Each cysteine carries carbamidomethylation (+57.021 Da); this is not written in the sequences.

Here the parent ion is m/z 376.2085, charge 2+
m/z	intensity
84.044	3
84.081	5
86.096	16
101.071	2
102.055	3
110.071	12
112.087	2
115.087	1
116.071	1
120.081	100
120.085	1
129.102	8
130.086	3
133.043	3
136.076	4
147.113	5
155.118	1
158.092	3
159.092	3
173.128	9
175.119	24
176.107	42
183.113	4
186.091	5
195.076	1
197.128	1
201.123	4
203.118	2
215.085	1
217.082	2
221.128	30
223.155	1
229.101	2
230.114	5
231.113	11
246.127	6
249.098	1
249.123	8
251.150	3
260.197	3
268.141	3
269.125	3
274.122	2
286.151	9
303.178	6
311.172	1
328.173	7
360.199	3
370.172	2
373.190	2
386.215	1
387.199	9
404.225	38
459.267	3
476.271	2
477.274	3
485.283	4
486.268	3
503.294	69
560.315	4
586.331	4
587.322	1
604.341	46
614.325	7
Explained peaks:
- imm(L/I), 86.096
- imm(R-NH3), 112.087
- imm(F), 120.081
- y1-NH3, 158.092
- y1, 175.119
- a2, 221.128
- b2-H2O, 231.113
- b2, 249.123
- y5-H2O, 485.283
- y5-NH3, 486.268
- y5, 503.294
- y6-H2O, 586.331
- y6-NH3, 587.322
- y6, 604.341
Ranked matches:
1. FTTGGLR	75%
Measured neutral mass: 750.402 Da

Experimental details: Sample source (organism): Homo sapiens. The proteins underwent trypsin digestion. The instrument in this experiment was Orbitrap Fusion Lumos; ions were fragmented by HCD.